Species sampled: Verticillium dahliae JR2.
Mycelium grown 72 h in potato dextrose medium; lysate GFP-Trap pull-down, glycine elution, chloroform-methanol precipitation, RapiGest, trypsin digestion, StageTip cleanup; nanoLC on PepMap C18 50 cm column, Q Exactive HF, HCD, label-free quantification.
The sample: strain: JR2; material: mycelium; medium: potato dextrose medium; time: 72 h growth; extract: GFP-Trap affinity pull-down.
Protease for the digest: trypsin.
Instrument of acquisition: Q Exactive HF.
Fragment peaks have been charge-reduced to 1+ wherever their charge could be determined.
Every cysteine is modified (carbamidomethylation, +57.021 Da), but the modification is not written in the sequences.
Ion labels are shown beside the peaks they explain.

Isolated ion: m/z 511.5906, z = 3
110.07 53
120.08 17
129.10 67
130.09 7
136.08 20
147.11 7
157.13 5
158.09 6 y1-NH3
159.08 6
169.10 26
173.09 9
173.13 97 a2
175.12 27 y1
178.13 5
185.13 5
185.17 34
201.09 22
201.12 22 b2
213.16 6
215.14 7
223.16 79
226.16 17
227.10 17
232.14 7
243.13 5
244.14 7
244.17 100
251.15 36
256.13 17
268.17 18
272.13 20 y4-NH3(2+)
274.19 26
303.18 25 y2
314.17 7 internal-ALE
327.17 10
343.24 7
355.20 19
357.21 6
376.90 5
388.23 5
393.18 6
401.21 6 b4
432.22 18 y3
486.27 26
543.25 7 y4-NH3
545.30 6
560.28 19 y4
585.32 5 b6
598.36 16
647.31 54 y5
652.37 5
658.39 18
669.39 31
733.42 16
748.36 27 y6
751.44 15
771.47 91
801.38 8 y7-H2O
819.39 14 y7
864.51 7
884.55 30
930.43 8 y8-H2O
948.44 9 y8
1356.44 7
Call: TVEAALEATSQEQR
Match probability: 0.99
Chemical formula: C62H105N19O26
Calculated monoisotopic mass: 1531.7478 Da
Precursor error: +1.4 ppm
Matched intensity: 29%
Bonds covered: 10 of 13
Observed mass: 1531.750 Da